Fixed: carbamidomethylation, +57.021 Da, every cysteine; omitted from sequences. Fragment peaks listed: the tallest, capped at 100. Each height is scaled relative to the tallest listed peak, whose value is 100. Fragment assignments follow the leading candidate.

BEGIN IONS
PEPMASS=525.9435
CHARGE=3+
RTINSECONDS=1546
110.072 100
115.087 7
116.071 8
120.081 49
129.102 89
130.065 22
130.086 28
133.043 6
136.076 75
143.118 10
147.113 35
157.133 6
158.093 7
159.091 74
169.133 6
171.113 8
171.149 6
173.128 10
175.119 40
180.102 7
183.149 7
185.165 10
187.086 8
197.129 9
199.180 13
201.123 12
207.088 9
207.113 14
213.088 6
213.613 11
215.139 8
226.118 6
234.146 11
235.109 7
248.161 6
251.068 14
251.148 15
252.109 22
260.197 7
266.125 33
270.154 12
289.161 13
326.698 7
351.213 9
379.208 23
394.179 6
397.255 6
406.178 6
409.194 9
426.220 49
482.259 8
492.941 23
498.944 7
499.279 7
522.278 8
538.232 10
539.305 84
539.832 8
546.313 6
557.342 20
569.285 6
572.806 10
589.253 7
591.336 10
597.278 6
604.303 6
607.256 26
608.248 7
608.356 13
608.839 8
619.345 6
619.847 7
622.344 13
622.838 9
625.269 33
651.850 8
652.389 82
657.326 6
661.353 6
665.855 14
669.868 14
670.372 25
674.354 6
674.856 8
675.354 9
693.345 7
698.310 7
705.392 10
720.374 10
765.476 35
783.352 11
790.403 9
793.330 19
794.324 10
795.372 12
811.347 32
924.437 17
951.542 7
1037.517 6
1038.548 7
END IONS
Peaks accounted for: y1 = 175.12; y2 = 289.16; y3 = 426.22; y3^2+ = 213.61; y4 = 539.31; y4^2+ = 270.15; y5 = 652.39; y5^2+ = 326.70; y6 = 765.48; y7 = 951.54; b2 = 252.11; b4 = 394.18; b6 = 538.23; b7 = 625.27; b8 = 811.35; b8^2+ = 406.18; b9 = 924.44; b10 = 1037.52; y1-NH3 = 158.09; y3-NH3 = 409.19; y4-NH3 = 522.28; b7-H2O = 607.26; b7-NH3 = 608.25; b8-H2O = 793.33; b8-NH3 = 794.32; a7 = 597.28; a8 = 783.35; int. IH = 251.15; immonium H = 110.07; immonium W = 159.09
Top candidate: HNAAGSSWLIIHNR
ID confidence: confident
Modified residues: none
Calculated mass: 1574.8066 Da
Error: +1.3 ppm
Explained intensity: 45%
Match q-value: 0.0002

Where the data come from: The sample derives from Pocillopora acuta. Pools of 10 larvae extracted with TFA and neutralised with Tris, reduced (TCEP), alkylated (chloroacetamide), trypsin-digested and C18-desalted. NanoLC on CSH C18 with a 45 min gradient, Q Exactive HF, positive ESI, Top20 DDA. Recorded for this sample: material: whole larvae (pool of 10); time: stage 4 settler. Peptides were produced with trypsin as the protease. Setup: Q Exactive HF, HCD.